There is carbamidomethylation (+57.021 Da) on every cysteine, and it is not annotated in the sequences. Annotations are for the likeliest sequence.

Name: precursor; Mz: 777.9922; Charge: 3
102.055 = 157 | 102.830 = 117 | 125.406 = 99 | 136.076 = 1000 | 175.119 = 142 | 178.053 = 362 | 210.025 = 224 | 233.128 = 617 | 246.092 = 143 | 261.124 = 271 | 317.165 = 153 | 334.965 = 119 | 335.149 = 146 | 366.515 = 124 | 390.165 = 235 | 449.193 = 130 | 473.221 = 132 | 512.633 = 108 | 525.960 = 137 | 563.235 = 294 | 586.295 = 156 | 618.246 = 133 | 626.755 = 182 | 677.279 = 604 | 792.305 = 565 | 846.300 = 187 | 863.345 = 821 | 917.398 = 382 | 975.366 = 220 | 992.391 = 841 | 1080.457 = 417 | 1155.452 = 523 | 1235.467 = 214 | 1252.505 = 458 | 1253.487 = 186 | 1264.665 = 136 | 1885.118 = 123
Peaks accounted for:
- y1, 175.119
- y2, 335.149
- y3, 449.193
- y4, 563.235
- y5, 677.279
- y6, 792.305
- y7, 863.345
- y8, 992.391
- y9, 1155.452
- y10, 1252.505
- y10(2+), 626.755
- b3, 246.092
- b5, 473.221
- b6, 586.295
- b9, 917.398
- b10, 1080.457
- y8-NH3, 975.366
- y10-NH3, 1235.467
- y10-NH3(2+), 618.246
- internal-YP-CO, 233.128
- internal-YP, 261.124
- internal-PYE, 390.165
- Imm-E, 102.055
- Imm-Y, 136.076
First choice: MGGVQLESDYPYEADNNNCR, probability 0.99
PTMs: only the fixed ones | Theoretical neutral mass: 2330.9532 Da | Explained intensity: 81% | Backbone bonds with an ion: 14 of 19 | Observed mass: 2330.955 Da | Order not fixed by the main ion series: M1-G3, V4-Q5, E7-D9

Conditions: Enzyme used for proteolysis: trypsin. Fragment spectra were generated by HCD and measured on Q Exactive.